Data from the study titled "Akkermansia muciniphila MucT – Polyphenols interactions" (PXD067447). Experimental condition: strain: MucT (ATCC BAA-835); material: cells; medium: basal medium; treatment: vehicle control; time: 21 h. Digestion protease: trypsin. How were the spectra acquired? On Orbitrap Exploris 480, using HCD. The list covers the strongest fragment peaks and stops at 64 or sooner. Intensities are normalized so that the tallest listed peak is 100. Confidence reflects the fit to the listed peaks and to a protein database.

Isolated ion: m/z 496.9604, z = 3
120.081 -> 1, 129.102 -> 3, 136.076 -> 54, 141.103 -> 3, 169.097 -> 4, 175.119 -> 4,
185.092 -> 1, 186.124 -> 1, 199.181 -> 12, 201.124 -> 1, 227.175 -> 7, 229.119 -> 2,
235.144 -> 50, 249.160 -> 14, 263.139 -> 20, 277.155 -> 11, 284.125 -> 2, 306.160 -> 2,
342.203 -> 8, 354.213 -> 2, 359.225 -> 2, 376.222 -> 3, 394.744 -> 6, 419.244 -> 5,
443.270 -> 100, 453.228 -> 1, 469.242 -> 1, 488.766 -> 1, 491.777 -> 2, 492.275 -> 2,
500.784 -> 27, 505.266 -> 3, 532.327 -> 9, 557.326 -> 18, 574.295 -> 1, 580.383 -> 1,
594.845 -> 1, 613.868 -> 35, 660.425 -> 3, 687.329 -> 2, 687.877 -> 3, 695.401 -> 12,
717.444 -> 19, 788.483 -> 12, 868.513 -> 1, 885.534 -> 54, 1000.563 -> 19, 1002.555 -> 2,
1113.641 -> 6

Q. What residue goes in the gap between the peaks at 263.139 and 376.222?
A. The gap equals 113.083 and corresponds to leucine or isoleucine (L/I), which has a residue mass of 113.084.

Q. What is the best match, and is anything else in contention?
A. VYLLDPAGKILMR [99%]

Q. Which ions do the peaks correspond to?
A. 136.076 Y immonium; 141.103 internal PA-CO; 169.097 internal PA; 175.119 y1; 186.124 internal GK; 199.181 internal LL-CO; 201.124 internal LD-CO; 227.175 internal LL; 229.119 internal LD; 235.144 a2; 249.160 internal YL-CO; 263.139 b2; 277.155 internal YL; 284.125 internal DPA; 306.160 y2; 342.203 internal LLD; 354.213 internal PAGK; 359.225 y6^2; 376.222 b3; 394.744 y7^2; 419.244 y3; 443.270 y8^2; 491.777 y9-H2O^2; 492.275 y9-NH3^2; 500.784 y9^2; 505.266 internal YLLD; 532.327 y4; 557.326 y10^2; 580.383 internal PAGKIL; 613.868 y11^2; 660.425 y5; 695.401 y12^2; 717.444 y6; 788.483 y7; 868.513 y8-NH3; 885.534 y8; 1000.563 y9; 1113.641 y10